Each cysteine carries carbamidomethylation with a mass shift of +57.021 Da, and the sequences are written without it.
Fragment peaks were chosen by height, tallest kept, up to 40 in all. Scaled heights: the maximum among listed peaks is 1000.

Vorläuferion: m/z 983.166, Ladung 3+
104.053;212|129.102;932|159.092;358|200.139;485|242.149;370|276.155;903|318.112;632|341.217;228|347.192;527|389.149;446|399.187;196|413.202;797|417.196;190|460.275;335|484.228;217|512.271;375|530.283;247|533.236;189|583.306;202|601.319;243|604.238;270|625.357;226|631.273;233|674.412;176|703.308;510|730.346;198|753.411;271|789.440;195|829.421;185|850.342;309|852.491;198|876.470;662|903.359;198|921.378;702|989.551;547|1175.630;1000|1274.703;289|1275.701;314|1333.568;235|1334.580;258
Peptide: DAMASQVM[Oxidation]APSLDVLQVWLSDTLLAKE - confident, 99%
Formula: C129H211N31O43S2 | Calculated monoisotopic mass: 2946.4718 Da | Share of listed intensity explained: 77% | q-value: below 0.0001
Ion assignments:
104.053;212 = imm. M|129.102;932 = none|159.092;358 = imm. W|200.139;485 = int(AK)|242.149;370 = int(LQ)|276.155;903 = y2|318.112;632 = b3|341.217;228 = int(VLQ)|347.192;527 = y3|389.149;446 = b4|399.187;196 = none|413.202;797 = int(PSLD)|417.196;190 = int(LSDT)|460.275;335 = y4|484.228;217 = none|512.271;375 = int(PSLDV)|530.283;247 = none|533.236;189 = none|583.306;202 = none|601.319;243 = none|604.238;270 = b6|625.357;226 = int(PSLDVL)|631.273;233 = none|674.412;176 = y6|703.308;510 = b7|730.346;198 = none|753.411;271 = none|789.440;195 = y7|829.421;185 = none|850.342;309 = b8|852.491;198 = none|876.470;662 = y8|903.359;198 = none|921.378;702 = b9|989.551;547 = y9|1175.630;1000 = y10|1274.703;289 = y11|1275.701;314 = y11 M+1|1333.568;235 = b13|1334.580;258 = b13 M+1

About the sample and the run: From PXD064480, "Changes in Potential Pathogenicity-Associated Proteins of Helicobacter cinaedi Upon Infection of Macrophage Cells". Source species: Helicobacter cinaedi CCUG 18818 = ATCC BAA-847. Bacterial cells lysed in SDS/urea, reduced with DTT, alkylated with iodoacetamide, trypsin digested, StageTip desalted; nanoLC on 50 cm C18 column, Q Exactive HF-X DDA top-15 HCD; Mascot and X! Tandem search. Experimental condition: strain: ATCC BAA-847. Proteolytic enzyme: trypsin.